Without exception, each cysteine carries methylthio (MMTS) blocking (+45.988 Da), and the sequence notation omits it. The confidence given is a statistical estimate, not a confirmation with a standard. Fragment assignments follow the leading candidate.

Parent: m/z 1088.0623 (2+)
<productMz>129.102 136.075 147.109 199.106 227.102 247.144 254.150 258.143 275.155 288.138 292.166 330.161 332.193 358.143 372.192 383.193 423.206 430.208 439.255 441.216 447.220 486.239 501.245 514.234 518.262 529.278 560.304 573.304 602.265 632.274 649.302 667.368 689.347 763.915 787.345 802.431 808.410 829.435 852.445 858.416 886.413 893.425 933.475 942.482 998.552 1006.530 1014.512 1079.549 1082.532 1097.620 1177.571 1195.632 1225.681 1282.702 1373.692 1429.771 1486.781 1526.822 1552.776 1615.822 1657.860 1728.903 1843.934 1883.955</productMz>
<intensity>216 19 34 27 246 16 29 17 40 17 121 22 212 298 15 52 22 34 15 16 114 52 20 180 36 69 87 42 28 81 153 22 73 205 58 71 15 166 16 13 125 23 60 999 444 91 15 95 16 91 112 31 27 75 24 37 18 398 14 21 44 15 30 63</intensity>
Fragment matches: 332.193 = y(3), 447.220 = y(4), 560.304 = y(5), 689.347 = y(6), 802.431 = y(7), 998.552 = y(9), 1097.620 = y(10), 1225.681 = y(11), 1282.702 = y(12), 1429.771 = y(13), 1526.822 = y(14), 763.915 = y(14)++, 1657.860 = y(15), 829.435 = y(15)++, 1883.955 = y(17), 942.482 = y(17)++, 1006.530 = y(18)++, 292.166 = b(2), 518.262 = b(4), 649.302 = b(5), 893.425 = b(7), 1177.571 = b(10), 1373.692 = b(12), 1486.781 = b(13), 1615.822 = b(14), 808.410 = b(14)++, 1728.903 = b(15), 1843.934 = b(16), 129.102 = y(1)-H2O, 258.143 = y(2)-NH3, 933.475 = y(17)-H2O++, 372.192 = b(3)-NH3, 632.274 = b(5)-NH3, 1079.549 = p-NH3++, 199.106 = internal-PE-CO, 227.102 = internal-PE, 358.143 = internal-PEM, 430.208 = internal-PFGQ, 439.255 = internal-PVLE, 486.239 = internal-KPEM, 529.278 = internal-PFGQV, 602.265 = internal-PEMPF, 667.368 = internal-PVLEID, 136.075 = immonium Y
Best candidate: YKPEMPFGQVPVLEIDGQK
Certainty: 99%
Other possibilities: none close
Elemental formula: C100H155N23O29S; Theoretical neutral mass: 2174.1082 Da; Precursor error: +0.9 ppm; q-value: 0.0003; Source protein: glutathione transferase (HPBE_LOCUS10558, A0A183FRS0); Residues whose order the peaks leave open: P3-E4, P11-V12, G17-K19

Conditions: The sample originates from Heligmosomoides polygyrus bakeri. The sample: material: excretory-secretory products; time: L4 stage (6 days post infection). Proteins were cut into peptides with trypsin. Measurements were performed with LTQ Orbitrap Elite as the instrument.